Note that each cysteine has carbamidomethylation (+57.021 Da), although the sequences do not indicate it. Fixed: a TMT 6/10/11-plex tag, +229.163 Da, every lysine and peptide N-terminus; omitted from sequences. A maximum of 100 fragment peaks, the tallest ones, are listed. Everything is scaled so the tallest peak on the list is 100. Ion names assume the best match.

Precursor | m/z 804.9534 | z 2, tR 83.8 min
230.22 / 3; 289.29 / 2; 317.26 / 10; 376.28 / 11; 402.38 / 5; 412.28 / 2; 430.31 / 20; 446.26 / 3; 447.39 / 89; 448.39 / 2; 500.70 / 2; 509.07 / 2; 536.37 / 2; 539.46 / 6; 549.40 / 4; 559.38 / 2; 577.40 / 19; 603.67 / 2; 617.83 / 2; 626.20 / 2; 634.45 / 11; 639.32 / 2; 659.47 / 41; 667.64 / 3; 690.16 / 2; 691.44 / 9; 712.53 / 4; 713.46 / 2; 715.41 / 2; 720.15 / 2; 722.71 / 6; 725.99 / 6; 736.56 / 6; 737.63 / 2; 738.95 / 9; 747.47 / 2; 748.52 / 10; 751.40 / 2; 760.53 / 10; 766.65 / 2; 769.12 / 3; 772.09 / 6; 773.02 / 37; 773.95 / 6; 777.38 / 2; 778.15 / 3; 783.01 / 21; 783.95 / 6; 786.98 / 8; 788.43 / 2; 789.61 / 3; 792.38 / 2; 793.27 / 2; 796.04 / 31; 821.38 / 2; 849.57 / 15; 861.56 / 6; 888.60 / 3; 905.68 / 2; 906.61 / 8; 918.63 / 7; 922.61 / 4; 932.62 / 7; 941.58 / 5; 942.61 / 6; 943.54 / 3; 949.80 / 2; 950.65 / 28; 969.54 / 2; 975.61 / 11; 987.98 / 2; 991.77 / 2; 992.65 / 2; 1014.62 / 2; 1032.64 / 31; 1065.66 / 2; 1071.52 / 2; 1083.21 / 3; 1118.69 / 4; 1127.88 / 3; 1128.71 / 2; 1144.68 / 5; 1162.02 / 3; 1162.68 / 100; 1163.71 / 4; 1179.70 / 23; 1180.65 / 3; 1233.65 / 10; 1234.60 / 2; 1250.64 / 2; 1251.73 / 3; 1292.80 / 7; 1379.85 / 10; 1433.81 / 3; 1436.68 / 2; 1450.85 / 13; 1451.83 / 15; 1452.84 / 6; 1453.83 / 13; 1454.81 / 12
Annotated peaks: 376.28: y1; 447.39: y2; 659.47: y4; 760.53: y5; 861.56: y6; 918.63: y7; 975.61: y8; 1032.64: y9; 1179.70: y10; 1292.80: y11; 317.26: b1; 430.31: b2; 577.40: b3; 634.45: b4; 691.44: b5; 748.52: b6; 849.57: b7; 950.65: b8; 1162.68: b10; 1233.65: b11; 1014.62: y9-H2O; 412.28: b2-H2O; 559.38: b3-H2O; 932.62: b8-H2O; 1144.68: b10-H2O; 289.29: a1; 402.38: a2; 549.40: a3; 922.61: a8; 796.04: prec-H2O++; 448.39: y2 M+1; 1163.71: b10 M+1; 1180.65: y10 M+1; 1234.60: b11 M+1
Sequences that fit:
  SLFGGGTTPDAK [99%]
Modified residues: only the fixed ones | Elemental formula: C66[13C]8H119N15[15N]2O22 | Theoretical neutral mass: 1607.8925 Da | Precursor error: -0.1 ppm | Matched intensity: 63% | Protein match: Hypoxia up-regulated protein 1 (HYOU1, Q9Y4L1) | Termini: one end was not made by the enzyme

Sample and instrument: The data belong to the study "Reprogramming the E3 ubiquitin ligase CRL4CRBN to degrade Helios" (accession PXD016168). The biological material was derived from Homo sapiens. Experimental condition: run type: fraction series; strain: Jurkat; material: cells; health: T-cell acute lymphoblastic leukemia cell line; time: 4 hours; tmt channels: vehicle (DMSO) x3, ALV1 1 µM, ALV2 1 µM; fraction: 23. The digest was prepared with trypsin. MS instrument: Orbitrap Fusion Lumos | fragmentation: CID. The fragment scans are low resolution (about ±0.5 m/z).